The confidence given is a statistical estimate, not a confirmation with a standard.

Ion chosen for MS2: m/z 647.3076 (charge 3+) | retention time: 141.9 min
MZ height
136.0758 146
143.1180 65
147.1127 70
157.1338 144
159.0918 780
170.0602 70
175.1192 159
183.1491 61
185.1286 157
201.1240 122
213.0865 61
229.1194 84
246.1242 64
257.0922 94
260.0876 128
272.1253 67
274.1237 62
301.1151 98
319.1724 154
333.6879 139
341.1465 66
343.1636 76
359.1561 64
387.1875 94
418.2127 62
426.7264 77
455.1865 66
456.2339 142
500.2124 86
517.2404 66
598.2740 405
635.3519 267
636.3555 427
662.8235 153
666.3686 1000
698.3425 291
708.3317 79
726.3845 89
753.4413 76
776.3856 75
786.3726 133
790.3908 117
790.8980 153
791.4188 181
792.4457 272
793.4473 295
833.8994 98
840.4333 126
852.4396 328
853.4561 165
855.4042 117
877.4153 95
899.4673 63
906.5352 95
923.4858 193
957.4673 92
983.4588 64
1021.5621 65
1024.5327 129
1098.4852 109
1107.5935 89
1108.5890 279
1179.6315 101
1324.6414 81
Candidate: WSDGVAGGDATAWPLHGSR
Certainty: confident
Alternatives: none close
Molecular formula: C85H122N26O27
Matched intensity: 45%
Bond coverage: 12 of 18
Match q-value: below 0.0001
Measured neutral mass: 1938.901 Da
Order not shown by the fragments: G4-V5, G7-A10, P14-L15, G17-S18
Peaks accounted for:
666.3686  y6+
159.0918  imm. W
852.4396  y7+
698.3425  y14++
923.4858  y8+
175.1192  y1+
319.1724  y3+
662.8235  y13++
456.2339  y4+
333.6879  y6++
1024.5327  y9+
260.0876  internal SDG
301.1151  internal AGGD
833.8994  y17++
877.4153  y18++
1324.6414  y13+
426.7264  y7++
343.1636  internal DGVA
776.3856  y16++
272.1253  internal DGV
246.1242  a2+
359.1561  internal SDGV
418.2127  y7-NH3++

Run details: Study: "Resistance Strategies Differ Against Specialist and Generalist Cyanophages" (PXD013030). Recorded for this sample: organism: Synechococcus; treatment: cyanophage infection. Digest: trypsin. Fragment spectra were generated by HCD and measured on Q Exactive.